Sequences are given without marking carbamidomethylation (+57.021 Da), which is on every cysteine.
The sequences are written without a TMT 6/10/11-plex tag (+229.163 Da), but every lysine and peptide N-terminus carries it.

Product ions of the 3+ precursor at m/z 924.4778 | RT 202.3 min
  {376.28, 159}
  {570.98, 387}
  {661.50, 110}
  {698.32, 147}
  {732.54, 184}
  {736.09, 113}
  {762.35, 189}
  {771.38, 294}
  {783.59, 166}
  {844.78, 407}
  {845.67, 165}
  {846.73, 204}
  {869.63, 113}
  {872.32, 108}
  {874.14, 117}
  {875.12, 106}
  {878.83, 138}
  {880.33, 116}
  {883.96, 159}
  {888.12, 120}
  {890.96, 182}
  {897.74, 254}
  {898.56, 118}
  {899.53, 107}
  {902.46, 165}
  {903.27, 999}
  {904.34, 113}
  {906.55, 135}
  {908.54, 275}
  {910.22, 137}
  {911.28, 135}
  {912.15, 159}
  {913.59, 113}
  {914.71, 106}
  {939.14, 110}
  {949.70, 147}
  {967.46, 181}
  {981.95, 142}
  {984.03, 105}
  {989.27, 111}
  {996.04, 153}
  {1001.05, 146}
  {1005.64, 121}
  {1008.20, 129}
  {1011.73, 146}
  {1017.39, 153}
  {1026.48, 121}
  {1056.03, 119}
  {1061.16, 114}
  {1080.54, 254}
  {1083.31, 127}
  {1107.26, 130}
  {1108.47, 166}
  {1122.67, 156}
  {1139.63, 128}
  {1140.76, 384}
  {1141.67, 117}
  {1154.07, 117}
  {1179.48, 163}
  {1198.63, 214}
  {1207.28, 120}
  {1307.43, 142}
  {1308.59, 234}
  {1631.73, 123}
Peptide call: CSFFPVLIDYCPGSHTTLAK 90%
Modified residues: only the fixed ones
Calculated mass: 2770.4228 Da
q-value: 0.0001
Observed mass: 2770.412 Da
Termini: one end was not made by the enzyme
Order taken from the database: C1-F4, P5-V6, I8-D9, Y10-C11, P12-S14, T17-A19
Fragment ions: y(14)(2+) 903.27; y(9)(2+) 570.98; y(9) 1140.76; b(4) 771.38; b(7) 1080.54; b(9) 1308.59; b(19)(2+) 1198.63; y(13)(2+) 846.73; y(5) 762.35; y(11)(2+) 732.54; b(6) 967.46; y(1) 376.28; y(16)(2+) 1001.05; b(11) 1631.73; b(15)(2+) 1005.64; b(16)(2+) 1056.03; y(9) iso1 1141.67; b(18)-H2O(2+) 1154.07; y(4) 661.50; y(6) 899.53

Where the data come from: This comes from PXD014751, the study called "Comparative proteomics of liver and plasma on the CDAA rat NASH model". Material from Rattus norvegicus was analysed. Sample details: strain: Han Wistar (RjHan:WI); time: 12 weeks on diet; diet: CDAA and CSAA animals mixed in one TMT plex. Proteins were subjected to digestion with trypsin. Spectra were recorded on Orbitrap Fusion Lumos using CID fragmentation. Expect fragment mass errors of up to 0.5 m/z.